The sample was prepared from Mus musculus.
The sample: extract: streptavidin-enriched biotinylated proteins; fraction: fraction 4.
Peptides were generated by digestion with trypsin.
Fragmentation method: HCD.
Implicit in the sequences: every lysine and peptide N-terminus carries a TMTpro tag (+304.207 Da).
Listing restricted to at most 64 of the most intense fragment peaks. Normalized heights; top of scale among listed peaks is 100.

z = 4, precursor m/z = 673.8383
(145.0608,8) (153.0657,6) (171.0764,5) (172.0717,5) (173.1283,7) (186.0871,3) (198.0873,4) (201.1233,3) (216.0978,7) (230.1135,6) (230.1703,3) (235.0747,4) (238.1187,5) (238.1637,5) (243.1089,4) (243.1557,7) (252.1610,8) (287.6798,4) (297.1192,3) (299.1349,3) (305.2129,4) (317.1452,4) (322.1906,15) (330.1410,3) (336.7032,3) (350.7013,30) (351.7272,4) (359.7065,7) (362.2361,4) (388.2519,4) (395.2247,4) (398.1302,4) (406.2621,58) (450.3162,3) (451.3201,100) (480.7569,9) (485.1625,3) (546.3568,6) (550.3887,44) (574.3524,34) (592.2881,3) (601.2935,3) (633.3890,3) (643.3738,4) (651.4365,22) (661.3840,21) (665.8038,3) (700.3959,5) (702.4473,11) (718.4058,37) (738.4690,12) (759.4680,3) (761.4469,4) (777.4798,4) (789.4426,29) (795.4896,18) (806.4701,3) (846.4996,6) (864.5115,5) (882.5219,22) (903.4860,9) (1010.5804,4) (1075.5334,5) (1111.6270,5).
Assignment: TPASGANGDGSM[Oxidation]SQTQSGSTVK [99%]
Mods: oxidation on M12
Elemental formula: C96[13C]14H184N28[15N]4O43S
Theoretical neutral mass: 2691.3267 Da
Precursor mass error: -1.0 ppm
Share of listed intensity explained: 75%
Bonds covered: 15 of 21
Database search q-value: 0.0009
From protein: Protease 1 (P15636)
Precursor neutral mass: 2691.324 Da
Peptide ends: one end was not made by the enzyme
Residues the ladder does not order: P2-A3, G8-D9, G10-Q14
Fragment ions: [(145.0608, "internal SG"), (172.0717, "internal NG"), (173.1283, "internal TV-CO"), (186.0871, "internal AN"), (198.0873, "internal SQ-H2O"), (201.1233, "internal TV"), (216.0978, "internal SQ"), (230.1135, "internal QT"), (235.0747, "internal SM[Oxidation]"), (243.1089, "internal GAN"), (299.1349, "internal SQT-H2O"), (305.2129, "tag ion"), (317.1452, "internal SQT"), (330.1410, "internal SGAN"), (406.2621, "b1"), (451.3201, "y1"), (546.3568, "a3"), (550.3887, "y2"), (574.3524, "b3"), (633.3890, "a4"), (643.3738, "b4-H2O"), (651.4365, "y3"), (661.3840, "b4"), (700.3959, "b5-H2O"), (718.4058, "b5"), (738.4690, "y4"), (761.4469, "a6"), (777.4798, "y5-H2O"), (789.4426, "b6"), (795.4896, "y5"), (864.5115, "y6-H2O"), (882.5219, "y6"), (903.4860, "b7"), (1010.5804, "y7"), (1075.5334, "b9"), (1111.6270, "y8")]